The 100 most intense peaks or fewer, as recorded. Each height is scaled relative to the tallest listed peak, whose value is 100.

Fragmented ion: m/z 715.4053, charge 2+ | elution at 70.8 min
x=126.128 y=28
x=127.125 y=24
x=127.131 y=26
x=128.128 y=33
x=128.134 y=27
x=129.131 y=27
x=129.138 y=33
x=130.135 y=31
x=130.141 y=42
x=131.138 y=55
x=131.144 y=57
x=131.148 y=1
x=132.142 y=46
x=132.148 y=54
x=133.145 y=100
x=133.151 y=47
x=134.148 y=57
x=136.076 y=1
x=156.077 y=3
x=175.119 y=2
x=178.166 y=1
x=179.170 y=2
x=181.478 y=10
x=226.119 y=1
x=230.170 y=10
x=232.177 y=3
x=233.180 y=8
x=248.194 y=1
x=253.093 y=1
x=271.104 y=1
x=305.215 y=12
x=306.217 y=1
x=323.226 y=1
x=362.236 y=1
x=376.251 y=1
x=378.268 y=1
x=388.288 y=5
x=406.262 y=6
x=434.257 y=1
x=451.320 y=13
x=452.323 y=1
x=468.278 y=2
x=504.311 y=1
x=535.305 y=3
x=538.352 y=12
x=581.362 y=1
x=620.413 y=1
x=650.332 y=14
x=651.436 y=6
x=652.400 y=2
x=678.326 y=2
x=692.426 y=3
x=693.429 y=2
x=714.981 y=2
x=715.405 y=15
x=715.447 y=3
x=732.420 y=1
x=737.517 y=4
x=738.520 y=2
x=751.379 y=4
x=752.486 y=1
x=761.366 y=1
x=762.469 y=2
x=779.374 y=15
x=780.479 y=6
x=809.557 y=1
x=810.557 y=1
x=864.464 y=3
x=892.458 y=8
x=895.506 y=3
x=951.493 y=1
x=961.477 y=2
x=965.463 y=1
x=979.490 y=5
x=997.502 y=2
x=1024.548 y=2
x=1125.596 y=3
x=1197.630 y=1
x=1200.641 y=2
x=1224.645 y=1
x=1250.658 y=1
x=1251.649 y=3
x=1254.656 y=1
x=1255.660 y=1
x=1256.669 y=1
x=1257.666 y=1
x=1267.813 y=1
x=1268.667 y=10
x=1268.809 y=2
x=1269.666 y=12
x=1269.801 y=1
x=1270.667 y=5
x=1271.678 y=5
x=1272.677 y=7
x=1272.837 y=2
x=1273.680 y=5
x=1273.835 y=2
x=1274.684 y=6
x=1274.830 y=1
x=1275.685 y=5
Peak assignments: 451.320 = y1 +K[+304.2071]; 538.352 = y2 +S; 651.436 = y3 +L; 780.479 = y4 +E; 895.506 = y5 +D; 1024.548 = y6 +E; 406.262 = b1 +[+304.2071]-T; 535.305 = b2 +E; 650.332 = b3 +D; 779.374 = b4 +E; 892.458 = b5 +L; 979.490 = b6 +S; 762.469 = y4-H2O; 761.366 = b4-H2O; 961.477 = b6-H2O; 378.268 = a1; 751.379 = a4; 864.464 = a5; 951.493 = a6; 715.405 = precursor(2+); 305.215 = intact tag; 126.128 = tag reporter; 127.125 = tag reporter; 127.131 = tag reporter; 128.128 = tag reporter; 128.134 = tag reporter; 129.131 = tag reporter; 129.138 = tag reporter; 130.135 = tag reporter; 130.141 = tag reporter; 131.138 = tag reporter; 131.144 = tag reporter; 131.148 = tag reporter; 132.142 = tag reporter; 132.148 = tag reporter; 133.145 = tag reporter; 133.151 = tag reporter; 134.148 = tag reporter; 306.217 = intact tag iso1; 452.323 = y1 iso1
Best hit: [+304.2071]-TEDELSK[+304.2071] (strong, 85%); or [+304.2071]-TEDEISK[+304.2071] (very weak, 15%)
I/L variants: identical fragment masses.
Precursor mass error: +0.2 ppm | Bonds covered: 6 of 6 | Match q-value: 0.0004 | Neutral mass: 1428.796 Da

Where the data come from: The study covers Homo sapiens and Mus musculus. The sample: run type: fraction series; material: hippocampus; tmt channels: wild type and Crbn knockout mice (4 each); fraction: 7. Proteins were cut into peptides with trypsin. Recorded with HCD fragmentation (instrument: Orbitrap Eclipse).